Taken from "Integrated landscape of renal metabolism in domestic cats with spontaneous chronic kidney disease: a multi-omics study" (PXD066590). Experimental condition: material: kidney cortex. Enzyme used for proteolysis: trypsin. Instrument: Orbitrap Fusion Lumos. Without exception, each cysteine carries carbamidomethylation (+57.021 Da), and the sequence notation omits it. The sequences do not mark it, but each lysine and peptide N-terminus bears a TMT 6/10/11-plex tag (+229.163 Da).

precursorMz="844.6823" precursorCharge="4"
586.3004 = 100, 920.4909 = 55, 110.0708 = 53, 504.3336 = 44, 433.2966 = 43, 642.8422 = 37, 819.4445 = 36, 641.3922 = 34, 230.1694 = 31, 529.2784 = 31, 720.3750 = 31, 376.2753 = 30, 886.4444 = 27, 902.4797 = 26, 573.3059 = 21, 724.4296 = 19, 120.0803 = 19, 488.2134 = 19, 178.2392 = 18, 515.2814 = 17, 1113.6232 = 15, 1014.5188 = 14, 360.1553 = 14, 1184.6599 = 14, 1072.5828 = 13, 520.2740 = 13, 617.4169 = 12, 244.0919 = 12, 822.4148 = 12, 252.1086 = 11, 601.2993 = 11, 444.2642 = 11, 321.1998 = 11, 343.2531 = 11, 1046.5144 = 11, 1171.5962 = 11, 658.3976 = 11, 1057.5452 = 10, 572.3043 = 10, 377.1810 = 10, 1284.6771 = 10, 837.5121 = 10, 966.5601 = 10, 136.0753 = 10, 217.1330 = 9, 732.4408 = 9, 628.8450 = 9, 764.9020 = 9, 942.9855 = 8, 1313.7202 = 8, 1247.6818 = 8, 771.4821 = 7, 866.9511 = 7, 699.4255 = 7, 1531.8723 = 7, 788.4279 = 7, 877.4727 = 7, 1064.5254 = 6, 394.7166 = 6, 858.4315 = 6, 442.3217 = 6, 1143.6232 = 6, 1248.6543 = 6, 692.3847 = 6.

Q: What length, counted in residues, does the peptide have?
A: A total of 25 residues.

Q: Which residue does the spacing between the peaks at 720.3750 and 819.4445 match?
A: The peaks are 99.0695 apart, matching valine (V) with residue mass 99.0684.

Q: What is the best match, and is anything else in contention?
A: VDEFVTHNLPFDQINEAFELM[Oxidation]HAGK (prob. 99%)

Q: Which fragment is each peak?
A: 110.0708 -> imm H | 120.0803 -> imm F | 230.1694 -> tag ion | 244.0919 -> internal-DQ | 252.1086 -> internal-HN | 321.1998 -> y4++ | 360.1553 -> internal-PFD | 376.2753 -> y1 | 394.7166 -> y5++ | 433.2966 -> y2 | 444.2642 -> b2 | 488.2134 -> internal-PFDQ | 504.3336 -> y3 | 520.2740 -> b7-H2O++ | 529.2784 -> b7++ | 573.3059 -> b3 | 586.3004 -> b8++ | 601.2993 -> internal-PFDQI | 641.3922 -> y4 | 642.8422 -> b9++ | 692.3847 -> a4 | 720.3750 -> b4 | 724.4296 -> y5-CH4SO | 764.9020 -> b11++ | 788.4279 -> y5 | 819.4445 -> b5 | 822.4148 -> b12++ | 837.5121 -> y6-CH4SO | 858.4315 -> y13-NH3++ | 866.9511 -> y13++ | 886.4444 -> b13++ | 902.4797 -> b6-H2O | 920.4909 -> b6 | 942.9855 -> b14++ | 966.5601 -> y7-CH4SO | 1014.5188 -> y16-CH4SO++ | 1046.5144 -> y16++ | 1057.5452 -> b7 | 1064.5254 -> b16++ | 1113.6232 -> y8-CH4SO | 1171.5962 -> b8 | 1184.6599 -> y9-CH4SO | 1248.6543 -> y9 | 1284.6771 -> b9
Another precursor seems to contribute: LVSELWDAGIK [z=2] - 442.3217 -> b2 | 617.4169 -> y4 | 658.3976 -> b4 | 732.4408 -> y5 | 771.4821 -> b5 | 1072.5828 -> b7 | 1143.6232 -> b8 | 1247.6818 -> y9 | 1313.7202 -> b10